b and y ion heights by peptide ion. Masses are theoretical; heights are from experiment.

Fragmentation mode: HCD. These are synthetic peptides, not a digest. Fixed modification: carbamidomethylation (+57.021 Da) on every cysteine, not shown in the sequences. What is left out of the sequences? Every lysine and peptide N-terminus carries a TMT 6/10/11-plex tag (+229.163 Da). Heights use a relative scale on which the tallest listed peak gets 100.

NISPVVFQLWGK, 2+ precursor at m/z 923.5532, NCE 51
344.213;100 "b1"
376.276;7 "y1"
433.297;13 "y2"
457.297;26 "b2"
544.329;32 "b3"
619.377;6 "y3"
641.382;3 "b4"
732.461;2 "y4"
740.450;13 "b5"
839.519;4 "b6"

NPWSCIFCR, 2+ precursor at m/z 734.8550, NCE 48
175.119;72 "y1"
335.150;13 "y2"
344.213;100 "b1"
441.266;19 "b2"
482.218;11 "y3"
595.302;7 "y4"
627.345;13 "b3"
714.377;13 "b4"
755.333;3 "y5"
842.365;6 "y6"
874.408;5 "b5"
1028.444;2 "y7"
1125.497;5 "y8"

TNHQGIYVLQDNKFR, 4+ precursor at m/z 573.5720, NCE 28
175.119;20 "y1"
291.664;24 "b3(2+)"
355.693;44 "b4(2+)"
384.204;56 "b5(2+)"
397.248;32 "y4(2+)"
440.746;12 "b6(2+)"
445.261;40 "b2"
518.790;12 "y6(2+)"
522.277;12 "b7(2+)"
571.811;4 "b8(2+)"
575.333;40 "y7(2+)"
582.320;48 "b3"
616.342;4 "y13(3+)"
624.867;36 "y8(2+)"
706.398;84 "y9(2+)"
762.940;16 "y10(2+)"
791.451;100 "y11(2+)"
793.488;8 "y4"
855.480;20 "y12(2+)"
1149.658;4 "y7"

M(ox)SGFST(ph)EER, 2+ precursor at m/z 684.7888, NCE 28
175.119;50 "y1"
304.162;100 "y2"
377.206;13 "b1"
433.204;58 "y3"
464.238;9 "b2"
521.259;4 "b3"
668.328;15 "b4"
755.360;5 "b5"
848.319;3 "y6"
905.340;8 "y7"
992.372;5 "y8"
1065.416;9 "b7"
1194.459;8 "b8"